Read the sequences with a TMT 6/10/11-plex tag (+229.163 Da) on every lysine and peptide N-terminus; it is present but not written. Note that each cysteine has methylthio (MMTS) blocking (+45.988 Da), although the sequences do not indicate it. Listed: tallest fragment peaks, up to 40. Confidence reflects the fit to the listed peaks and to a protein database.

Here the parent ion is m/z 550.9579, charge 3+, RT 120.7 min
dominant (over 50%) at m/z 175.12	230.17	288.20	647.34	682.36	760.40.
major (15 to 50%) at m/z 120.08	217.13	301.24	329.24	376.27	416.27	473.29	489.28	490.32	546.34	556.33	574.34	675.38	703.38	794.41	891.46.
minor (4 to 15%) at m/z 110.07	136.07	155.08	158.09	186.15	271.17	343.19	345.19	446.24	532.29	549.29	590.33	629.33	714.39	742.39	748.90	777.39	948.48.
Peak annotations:
  175.12 y1
  288.20 y2
  489.28 y4
  590.33 y5
  647.34 y6
  794.41 y7
  891.46 y8
  446.24 y8^2
  948.48 y9
  329.24 b1
  416.27 b2
  473.29 b3
  574.34 b4
  703.38 b5
  760.40 b6
  158.09 y1-NH3
  271.17 y2-NH3
  629.33 y6-H2O
  556.33 b4-H2O
  742.39 b6-H2O
  301.24 a1
  546.34 a4
  675.38 a5
  155.08 int. GP
  120.08 Imm-F
  230.17 cleaved tag
Match: VSGTEGPFGTSNIR
Chance of being right: 99%
Modifications: only the fixed ones
Elemental formula: C68[13C]4H116N19[15N]O24
Calculated mass: 1649.8576 Da
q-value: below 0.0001
Protein's organism: Rattus norvegicus
Measured neutral mass: 1649.852 Da

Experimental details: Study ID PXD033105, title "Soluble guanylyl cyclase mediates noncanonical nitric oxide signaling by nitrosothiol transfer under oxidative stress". The study covers Mus musculus and Rattus norvegicus. The study asks how soluble guanylyl cyclase (GC1) alpha subunit transfers nitrosothiols to other proteins (transnitrosation) under oxidative stress, including to oxidized thioredoxin 1 and RhoA. Cysteine S-nitrosation targets were identified by TMT-labelled quantitative proteomics with biotin-switch enrichment of modified peptides. Digestion was done with trypsin. MS/MS acquired on Q Exactive HF.